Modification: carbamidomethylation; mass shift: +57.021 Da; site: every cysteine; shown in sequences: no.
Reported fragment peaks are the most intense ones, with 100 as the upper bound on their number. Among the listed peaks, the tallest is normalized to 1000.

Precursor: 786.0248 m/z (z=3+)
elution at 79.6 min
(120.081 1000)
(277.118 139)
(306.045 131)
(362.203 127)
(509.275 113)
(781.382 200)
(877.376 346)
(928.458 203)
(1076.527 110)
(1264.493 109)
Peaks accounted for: y4+ at 362.203, y5+ at 509.275, y8+ at 781.382, y9+ at 928.458, b8+ at 877.376, internal FE at 277.118, immonium F at 120.081
Match: SPFEGDPFFEQFFGSQFGASK (good, 90%)
Modified residues: none | Calculated mass: 2355.0484 Da | Bond coverage: 5 of 20 | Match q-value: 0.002

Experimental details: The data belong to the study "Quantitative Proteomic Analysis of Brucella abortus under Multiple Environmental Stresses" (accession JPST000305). Source organism: Brucella abortus. The protease used was trypsin. Data acquired on Q Exactive.